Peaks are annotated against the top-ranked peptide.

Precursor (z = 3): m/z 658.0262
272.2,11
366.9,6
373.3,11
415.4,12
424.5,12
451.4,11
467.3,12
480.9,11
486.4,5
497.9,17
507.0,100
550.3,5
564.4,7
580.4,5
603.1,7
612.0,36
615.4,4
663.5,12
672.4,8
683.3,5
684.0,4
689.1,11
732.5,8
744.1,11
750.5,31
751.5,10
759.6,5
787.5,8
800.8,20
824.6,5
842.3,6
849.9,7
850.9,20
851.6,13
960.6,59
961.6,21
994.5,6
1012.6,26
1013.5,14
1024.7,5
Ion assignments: 272.2 -> y2+, 373.3 -> y3+, 424.5 -> b6++, 480.9 -> b7++, 486.4 -> y4+, 497.9 -> y9-H2O++, 507.0 -> y9++, 550.3 -> b3+, 612.0 -> y11++, 615.4 -> y5+, 663.5 -> b4+, 672.4 -> y6+, 732.5 -> b5-H2O+, 744.1 -> b12++, 750.5 -> b5+, 751.5 -> b5+ isotope, 787.5 -> y7+, 800.8 -> b13++, 850.9 -> b14++, 960.6 -> b7+, 961.6 -> b7+ isotope, 994.5 -> y9-H2O+, 1012.6 -> y9+, 1013.5 -> y9+ isotope
Candidates, best first:
  [+304.2054]-TSGISPLPQDGELTPR: 0.99
Mass error: -0.6 ppm | Matched intensity: 79% | Bond coverage: 11 of 15 | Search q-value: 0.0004 | Order taken from the database: T1-G3, P8-Q9, P15-R16

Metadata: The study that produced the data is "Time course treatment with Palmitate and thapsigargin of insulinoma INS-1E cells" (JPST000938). Sample origin: Rattus rattus. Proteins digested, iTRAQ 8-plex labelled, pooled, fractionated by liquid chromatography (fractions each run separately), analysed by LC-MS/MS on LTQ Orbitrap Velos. Experimental condition: material: INS-1E insulinoma cells; strain: INS-1E. Proteins were subjected to digestion with trypsin. Instrument: LTQ Orbitrap Velos; fragmentation: CID. Fragment m/z values are accurate only to about 0.5.